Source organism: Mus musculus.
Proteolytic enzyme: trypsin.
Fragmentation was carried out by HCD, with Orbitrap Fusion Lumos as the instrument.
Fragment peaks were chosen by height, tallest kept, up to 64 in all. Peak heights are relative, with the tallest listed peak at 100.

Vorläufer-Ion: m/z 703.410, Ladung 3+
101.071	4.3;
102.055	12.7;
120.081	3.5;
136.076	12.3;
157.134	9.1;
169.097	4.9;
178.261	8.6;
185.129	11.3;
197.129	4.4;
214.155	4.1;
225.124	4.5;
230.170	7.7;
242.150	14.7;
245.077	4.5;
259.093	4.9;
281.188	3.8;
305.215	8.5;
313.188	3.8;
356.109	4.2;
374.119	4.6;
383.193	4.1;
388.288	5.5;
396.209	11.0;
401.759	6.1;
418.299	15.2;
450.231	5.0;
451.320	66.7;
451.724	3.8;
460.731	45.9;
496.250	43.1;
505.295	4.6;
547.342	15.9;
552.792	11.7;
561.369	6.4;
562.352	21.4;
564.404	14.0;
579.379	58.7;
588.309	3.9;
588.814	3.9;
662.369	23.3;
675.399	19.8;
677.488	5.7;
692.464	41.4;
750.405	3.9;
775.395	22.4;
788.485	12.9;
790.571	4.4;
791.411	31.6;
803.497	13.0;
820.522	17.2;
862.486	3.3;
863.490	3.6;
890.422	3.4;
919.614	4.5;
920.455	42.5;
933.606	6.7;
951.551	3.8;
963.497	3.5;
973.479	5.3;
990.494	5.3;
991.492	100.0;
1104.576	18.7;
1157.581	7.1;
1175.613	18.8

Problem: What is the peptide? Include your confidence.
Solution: (tmtpro)-IEDEQ(deam)ALALQLQK(tmtpro)
Probability correct: 0.99

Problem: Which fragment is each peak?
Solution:
101.07	Imm-Q
102.06	Imm-E
157.13	internal AL-CO
185.13	internal AL
214.16	internal LQ-CO
242.15	internal LQ
245.08	internal ED
259.09	internal EQ(deam)
305.22	tag ion
313.19	internal ALQ
356.11	internal EDE-H2O
374.12	internal EDE
418.30	b1
451.32	y1
547.34	b2
561.37	y2-H2O
562.35	y2-NH3
579.38	y2
662.37	b3
692.46	y3
791.41	b4
803.50	y4-NH3
820.52	y4
920.46	b5
933.61	y5
963.50	a6
973.48	b6-H2O
991.49	b6
1104.58	b7
1175.61	b8

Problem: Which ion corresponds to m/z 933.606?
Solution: m/z 933.606 represents y5, namely the last 5 residues (LQLQK), charge 1+.

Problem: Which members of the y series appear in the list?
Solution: y1, y2, y3, y4 and y5.

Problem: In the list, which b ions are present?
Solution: b1, b2, b3, b4, b5, b6, b7 and b8.

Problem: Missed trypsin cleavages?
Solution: Zero.